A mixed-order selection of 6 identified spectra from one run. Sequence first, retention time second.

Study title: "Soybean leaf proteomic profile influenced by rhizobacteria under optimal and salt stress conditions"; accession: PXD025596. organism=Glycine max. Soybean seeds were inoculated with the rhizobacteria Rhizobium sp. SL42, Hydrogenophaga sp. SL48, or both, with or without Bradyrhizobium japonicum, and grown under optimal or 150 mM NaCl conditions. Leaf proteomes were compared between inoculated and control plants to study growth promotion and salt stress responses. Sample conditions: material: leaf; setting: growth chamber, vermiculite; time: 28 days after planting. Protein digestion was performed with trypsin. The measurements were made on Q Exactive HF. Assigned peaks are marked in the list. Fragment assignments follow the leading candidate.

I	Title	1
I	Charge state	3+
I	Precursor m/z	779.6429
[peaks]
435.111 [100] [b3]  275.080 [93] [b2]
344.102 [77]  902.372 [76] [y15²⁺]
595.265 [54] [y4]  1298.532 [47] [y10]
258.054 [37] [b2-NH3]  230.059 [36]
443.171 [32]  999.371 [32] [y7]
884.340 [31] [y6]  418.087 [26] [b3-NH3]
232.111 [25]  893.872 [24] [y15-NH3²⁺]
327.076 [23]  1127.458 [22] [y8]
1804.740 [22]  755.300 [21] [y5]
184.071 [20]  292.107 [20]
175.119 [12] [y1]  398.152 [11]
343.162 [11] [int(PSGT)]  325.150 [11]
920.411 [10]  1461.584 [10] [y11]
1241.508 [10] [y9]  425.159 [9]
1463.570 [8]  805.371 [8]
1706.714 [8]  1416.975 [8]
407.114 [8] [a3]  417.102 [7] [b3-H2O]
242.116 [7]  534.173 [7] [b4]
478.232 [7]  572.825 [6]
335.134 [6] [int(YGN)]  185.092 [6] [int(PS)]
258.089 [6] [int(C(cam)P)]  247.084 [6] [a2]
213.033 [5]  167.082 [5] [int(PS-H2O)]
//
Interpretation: C(cam)NC(cam)VPSGTYGNKDEC(cam)PC(cam)YR - 99%
Eluted at 57.3 min

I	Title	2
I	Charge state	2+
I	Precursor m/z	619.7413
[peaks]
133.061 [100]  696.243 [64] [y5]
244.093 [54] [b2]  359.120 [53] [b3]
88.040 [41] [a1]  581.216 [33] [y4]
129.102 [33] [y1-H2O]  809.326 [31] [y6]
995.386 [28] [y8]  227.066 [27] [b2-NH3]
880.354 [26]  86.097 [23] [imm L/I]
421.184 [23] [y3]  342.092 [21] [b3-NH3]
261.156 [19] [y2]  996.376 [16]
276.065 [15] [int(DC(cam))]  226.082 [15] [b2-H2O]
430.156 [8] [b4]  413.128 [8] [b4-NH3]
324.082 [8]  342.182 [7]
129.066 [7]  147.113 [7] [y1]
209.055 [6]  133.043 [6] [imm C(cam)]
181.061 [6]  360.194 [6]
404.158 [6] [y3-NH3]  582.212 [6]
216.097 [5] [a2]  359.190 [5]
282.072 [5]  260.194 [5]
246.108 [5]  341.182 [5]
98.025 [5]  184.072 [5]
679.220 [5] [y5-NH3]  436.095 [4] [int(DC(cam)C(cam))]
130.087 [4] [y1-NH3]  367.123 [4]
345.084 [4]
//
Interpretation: DQDAIDC(cam)C(cam)NK - 99%
Eluted at 36.7 min

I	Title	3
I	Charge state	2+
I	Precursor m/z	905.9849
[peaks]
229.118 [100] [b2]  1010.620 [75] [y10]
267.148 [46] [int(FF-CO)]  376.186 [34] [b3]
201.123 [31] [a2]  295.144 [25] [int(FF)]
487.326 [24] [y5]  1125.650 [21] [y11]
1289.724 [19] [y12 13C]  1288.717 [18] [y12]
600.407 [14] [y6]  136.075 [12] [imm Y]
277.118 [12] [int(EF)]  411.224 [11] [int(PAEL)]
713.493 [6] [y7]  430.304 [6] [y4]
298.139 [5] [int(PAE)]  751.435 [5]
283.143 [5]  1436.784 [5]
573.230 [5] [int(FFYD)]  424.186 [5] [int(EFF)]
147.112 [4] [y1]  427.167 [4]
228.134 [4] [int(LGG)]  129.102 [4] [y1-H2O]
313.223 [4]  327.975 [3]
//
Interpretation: VEFFYDPAELLGGLLK - 99%
Eluted at 154.9 min

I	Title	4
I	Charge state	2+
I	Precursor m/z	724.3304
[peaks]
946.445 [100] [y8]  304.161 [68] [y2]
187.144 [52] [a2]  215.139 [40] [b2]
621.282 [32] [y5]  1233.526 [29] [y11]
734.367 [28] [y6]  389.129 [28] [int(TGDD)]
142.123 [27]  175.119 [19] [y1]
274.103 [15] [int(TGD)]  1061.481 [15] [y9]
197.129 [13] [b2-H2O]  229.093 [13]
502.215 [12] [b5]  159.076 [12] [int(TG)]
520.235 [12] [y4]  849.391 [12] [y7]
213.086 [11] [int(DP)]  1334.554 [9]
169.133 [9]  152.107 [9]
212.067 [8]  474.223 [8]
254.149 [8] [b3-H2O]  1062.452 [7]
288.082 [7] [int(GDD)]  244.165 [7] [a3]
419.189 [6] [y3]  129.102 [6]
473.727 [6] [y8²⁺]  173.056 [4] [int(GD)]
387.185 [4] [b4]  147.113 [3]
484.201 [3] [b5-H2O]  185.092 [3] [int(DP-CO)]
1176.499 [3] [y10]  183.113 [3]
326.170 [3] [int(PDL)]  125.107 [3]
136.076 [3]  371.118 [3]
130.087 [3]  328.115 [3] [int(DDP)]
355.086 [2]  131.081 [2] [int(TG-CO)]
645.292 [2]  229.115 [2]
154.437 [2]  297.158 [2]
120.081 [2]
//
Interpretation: LTGDDPDLTTDER - 99%
Eluted at 57.7 min

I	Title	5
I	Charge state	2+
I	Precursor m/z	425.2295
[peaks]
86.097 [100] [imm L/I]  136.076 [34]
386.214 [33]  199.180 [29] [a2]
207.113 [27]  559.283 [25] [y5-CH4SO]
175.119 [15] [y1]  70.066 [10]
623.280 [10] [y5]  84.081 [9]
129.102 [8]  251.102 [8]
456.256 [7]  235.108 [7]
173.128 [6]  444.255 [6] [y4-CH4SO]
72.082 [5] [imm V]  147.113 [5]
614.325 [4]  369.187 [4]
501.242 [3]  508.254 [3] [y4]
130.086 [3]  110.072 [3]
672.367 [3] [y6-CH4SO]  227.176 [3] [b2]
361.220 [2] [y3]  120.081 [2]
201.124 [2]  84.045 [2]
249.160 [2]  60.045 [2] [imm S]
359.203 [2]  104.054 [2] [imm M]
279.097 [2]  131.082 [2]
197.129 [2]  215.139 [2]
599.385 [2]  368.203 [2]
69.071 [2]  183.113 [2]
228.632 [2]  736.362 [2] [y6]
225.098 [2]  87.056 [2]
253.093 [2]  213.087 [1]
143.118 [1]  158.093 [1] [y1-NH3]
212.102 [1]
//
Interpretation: LIDM(ox)SVR - 99%
Eluted at 45.5 min

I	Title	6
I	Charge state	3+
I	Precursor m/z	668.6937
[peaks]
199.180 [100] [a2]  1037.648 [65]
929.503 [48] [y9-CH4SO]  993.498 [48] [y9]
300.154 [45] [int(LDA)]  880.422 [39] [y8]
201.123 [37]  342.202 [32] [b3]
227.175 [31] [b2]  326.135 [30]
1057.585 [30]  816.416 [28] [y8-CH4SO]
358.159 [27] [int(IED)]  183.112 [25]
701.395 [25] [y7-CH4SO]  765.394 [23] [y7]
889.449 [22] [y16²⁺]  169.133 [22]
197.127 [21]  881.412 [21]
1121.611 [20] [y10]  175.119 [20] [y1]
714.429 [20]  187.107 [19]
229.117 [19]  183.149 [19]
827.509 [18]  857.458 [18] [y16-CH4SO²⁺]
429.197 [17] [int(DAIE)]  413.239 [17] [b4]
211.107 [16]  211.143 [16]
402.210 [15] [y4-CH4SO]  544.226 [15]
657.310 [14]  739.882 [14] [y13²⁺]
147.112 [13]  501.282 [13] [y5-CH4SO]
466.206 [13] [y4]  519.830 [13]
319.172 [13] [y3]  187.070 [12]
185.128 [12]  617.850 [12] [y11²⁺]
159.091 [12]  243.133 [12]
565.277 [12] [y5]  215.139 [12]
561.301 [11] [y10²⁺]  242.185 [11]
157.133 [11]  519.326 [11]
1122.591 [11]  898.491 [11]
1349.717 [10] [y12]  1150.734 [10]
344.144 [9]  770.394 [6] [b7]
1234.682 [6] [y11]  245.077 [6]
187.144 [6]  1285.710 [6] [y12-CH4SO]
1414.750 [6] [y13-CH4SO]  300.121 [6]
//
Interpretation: LLDAIEDLKLDSLVM(ox)GSR - 99%
Eluted at 115.3 min